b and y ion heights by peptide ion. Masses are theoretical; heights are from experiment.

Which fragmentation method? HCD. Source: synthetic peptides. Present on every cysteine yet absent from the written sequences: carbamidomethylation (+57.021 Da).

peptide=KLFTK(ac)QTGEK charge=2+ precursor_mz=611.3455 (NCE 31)
147.113;0.150 "y1"
242.186;0.110 "b2"
276.155;0.020 "y2"
333.177;0.080 "y3"
389.255;0.060 "b3"
434.225;0.160 "y4"
490.302;0.010 "b4"
490.756;0.040 "y8(2+)"
538.293;0.020 "b9(2+)"
547.298;0.040 "y9(2+)"
562.283;0.120 "y5"
660.408;0.020 "b5"
732.389;0.180 "y6"
788.466;0.040 "b6"
833.436;0.390 "y7"
946.536;0.050 "b8"
980.505;1.000 "y8"
1075.578;0.120 "b9"
1093.589;0.500 "y9"

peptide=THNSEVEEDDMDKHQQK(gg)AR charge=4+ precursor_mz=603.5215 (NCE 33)
175.119;0.130 "y1"
239.114;0.540 "b2"
246.156;0.090 "y2"
285.119;0.090 "b5(2+)"
353.157;0.140 "b3"
419.216;0.090 "y9(3+)"
440.189;0.140 "b4"
441.239;0.170 "y6(2+)"
488.294;0.110 "y3"
495.900;0.110 "y11(3+)"
505.286;0.320 "y7(2+)"
562.800;0.280 "y8(2+)"
569.231;0.960 "b5"
616.353;0.240 "y4"
628.320;0.410 "y9(2+)"
668.300;0.740 "b6"
685.833;0.570 "y10(2+)"
743.347;1.000 "y11(2+)"
744.411;0.350 "y5"
797.342;0.300 "b7"
807.868;1.000 "y12(2+)"
872.389;0.530 "y13(2+)"
881.470;0.360 "y6"
921.924;0.130 "y14(2+)"
1124.592;0.080 "y8"

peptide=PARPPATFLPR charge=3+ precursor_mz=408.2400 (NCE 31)
163.103;0.020 "b3(2+)"
169.097;0.040 "b2"
175.119;0.190 "y1"
211.629;0.210 "b4(2+)"
260.156;0.110 "b5(2+)"
272.172;0.450 "y2"
295.674;0.180 "b6(2+)"
325.198;0.140 "b3"
346.198;0.060 "b7(2+)"
385.256;0.360 "y3"
401.235;0.020 "y7(2+)"
422.251;0.100 "b4"
449.761;0.100 "y8(2+)"
519.304;0.040 "b5"
527.811;0.140 "y9(2+)"
532.324;0.520 "y4"
563.330;1.000 "y10(2+)"
590.341;0.280 "b6"
633.372;0.380 "y5"
691.389;0.160 "b7"
704.409;0.110 "y6"
801.462;0.050 "y7"
838.457;0.080 "b8"
898.515;0.240 "y8"

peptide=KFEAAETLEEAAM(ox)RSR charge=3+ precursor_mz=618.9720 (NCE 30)
175.119;0.044 "y1"
276.171;0.111 "b2"
354.185;0.044 "y6(2+)"
405.213;0.044 "b3"
418.706;0.044 "y7(2+)"
476.250;0.022 "b4"
590.293;0.067 "y10(2+)"
654.814;0.089 "y11(2+)"
690.333;0.244 "y12(2+)"
725.851;0.422 "y13(2+)"
790.373;0.867 "y14(2+)"
863.907;1.000 "y15(2+)"

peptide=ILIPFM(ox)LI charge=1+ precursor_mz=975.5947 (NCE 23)
227.175;0.010 "b2"
340.259;0.020 "b3"
392.221;0.020 "y3"
584.381;0.020 "b5"
636.343;0.700 "y5"
731.416;0.440 "b6"
749.427;1.000 "y6"
844.500;0.380 "b7"
862.511;0.020 "y7"

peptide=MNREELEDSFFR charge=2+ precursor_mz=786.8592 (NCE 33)
175.119;0.430 "y1"
246.091;0.030 "b2"
322.187;0.070 "y2"
402.192;0.100 "b3"
469.256;0.020 "y3"
531.234;0.030 "b4"
556.288;1.000 "y4"
660.277;0.140 "b5"
664.318;0.090 "y10(2+)"
671.315;0.220 "y5"
721.339;0.030 "y11(2+)"
773.361;0.040 "b6"
800.357;0.140 "y6"
913.441;0.230 "y7"
1017.431;0.780 "b8"
1042.484;0.190 "y8"
1104.463;0.150 "b9"
1171.527;0.210 "y9"
1251.531;0.160 "b10"
1398.599;0.090 "b11"